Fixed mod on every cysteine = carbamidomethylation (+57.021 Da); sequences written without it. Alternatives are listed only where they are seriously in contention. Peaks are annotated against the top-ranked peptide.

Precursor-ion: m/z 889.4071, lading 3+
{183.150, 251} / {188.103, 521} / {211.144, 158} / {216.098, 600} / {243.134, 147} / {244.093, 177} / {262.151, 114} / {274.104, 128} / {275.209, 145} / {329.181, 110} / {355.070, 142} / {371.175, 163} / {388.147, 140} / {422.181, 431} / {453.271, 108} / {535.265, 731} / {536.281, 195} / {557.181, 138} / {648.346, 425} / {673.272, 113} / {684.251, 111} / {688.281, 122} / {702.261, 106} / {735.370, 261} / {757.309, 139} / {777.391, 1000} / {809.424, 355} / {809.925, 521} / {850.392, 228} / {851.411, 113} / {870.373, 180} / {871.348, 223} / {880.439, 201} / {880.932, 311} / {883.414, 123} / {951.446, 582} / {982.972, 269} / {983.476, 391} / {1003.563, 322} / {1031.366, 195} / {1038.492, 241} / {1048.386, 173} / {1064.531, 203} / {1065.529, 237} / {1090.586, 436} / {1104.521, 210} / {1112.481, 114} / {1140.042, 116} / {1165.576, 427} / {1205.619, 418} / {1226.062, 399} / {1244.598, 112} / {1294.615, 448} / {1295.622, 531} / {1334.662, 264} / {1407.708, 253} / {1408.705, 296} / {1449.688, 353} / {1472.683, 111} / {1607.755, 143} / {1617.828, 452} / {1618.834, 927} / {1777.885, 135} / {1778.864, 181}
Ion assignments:
275.21  y2
735.37  y6
850.39  y7
951.45  y8
1064.53  y9
1165.58  y10
1294.62  y11
1407.71  y12
1617.83  y14
809.42  y14^2+
1777.89  y15
216.10  b2
388.15  b4
702.26  b7
1048.39  b9
880.44  y15-18^2+
880.93  y15-17^2+
557.18  b6-17
684.25  b7-18
1031.37  b9-17
188.10  a2
883.41  prec-17^3+
244.09  int GDA
274.10  int TGD
371.18  int CPL
453.27  int PLLE
809.93  y14^2+ isotope
1065.53  y9 isotope
1295.62  y11 isotope
1408.71  y12 isotope
1618.83  y14 isotope
Match: NTGDADQWCPLLETLTDAEMEKK selected as M+1 (prob. 0.50)
Precursor neutral mass: 2665.199 Da (M+1 peak)

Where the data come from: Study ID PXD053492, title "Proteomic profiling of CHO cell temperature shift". The analysed material came from Cricetulus griseus. The study asks how lowering culture temperature changes the proteome of a monoclonal antibody-producing CHO-K1 cell line. Shake-flask cultures were grown at 37 °C, and after 48 h some flasks were shifted to 31 °C while the others stayed at 37 °C. Cells were sampled for label-free LC-MS/MS proteomics. Recorded for this sample: strain: CHO-K1 (monoclonal antibody producing); material: cells; medium: SFM-II; treatment: 37 °C (no shift). The sample was digested using trypsin. Fragmentation by HCD; spectra measured on Orbitrap Eclipse.